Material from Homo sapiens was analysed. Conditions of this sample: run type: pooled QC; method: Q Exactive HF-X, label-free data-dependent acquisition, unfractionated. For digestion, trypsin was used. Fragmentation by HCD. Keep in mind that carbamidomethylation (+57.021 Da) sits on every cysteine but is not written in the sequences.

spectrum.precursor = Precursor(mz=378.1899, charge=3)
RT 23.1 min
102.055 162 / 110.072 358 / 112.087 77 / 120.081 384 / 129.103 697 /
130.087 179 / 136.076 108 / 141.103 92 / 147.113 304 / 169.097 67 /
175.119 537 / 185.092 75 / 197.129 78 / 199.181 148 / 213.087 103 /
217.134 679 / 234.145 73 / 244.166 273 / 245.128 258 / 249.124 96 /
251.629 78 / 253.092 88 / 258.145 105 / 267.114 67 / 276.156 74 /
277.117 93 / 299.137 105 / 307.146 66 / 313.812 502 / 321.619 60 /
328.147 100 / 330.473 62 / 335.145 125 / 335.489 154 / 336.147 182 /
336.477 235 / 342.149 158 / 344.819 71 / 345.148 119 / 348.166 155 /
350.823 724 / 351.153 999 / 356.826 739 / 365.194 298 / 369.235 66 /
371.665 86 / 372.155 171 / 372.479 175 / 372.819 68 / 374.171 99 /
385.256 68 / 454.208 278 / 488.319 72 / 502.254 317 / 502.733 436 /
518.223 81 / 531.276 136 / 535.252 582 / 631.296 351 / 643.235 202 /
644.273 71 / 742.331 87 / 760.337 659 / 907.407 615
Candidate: KPFEEHW(kyn)R
Match confidence: good, 90%
Also possible: none
Mods: oxidation to kynurenine on W7
Mass error: +1.5 ppm
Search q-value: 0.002
Source protein: Succinate dehydrogenase [ubiquinone] flavoprotein subunit, mitochondrial (SDHA, P31040)
Location: 616-623
Neutral mass: 1131.548 Da
Labelled peaks:
y5 760.337
y6 907.407
y1 175.119
y7++ 502.733
Imm-F 120.081
Imm-H 110.072
y4 631.296
y3 502.254
y2 365.194
y6++ 454.208
y5-NH3++ 372.155
Imm-E 102.055
y2-NH3 348.166
y7+++ 335.489
internal PFE 374.171
y5-H2O 742.331
y5-H2O++ 371.665
y3++ 251.629
Imm-R-NH3 112.087
y4-H2O++ 307.146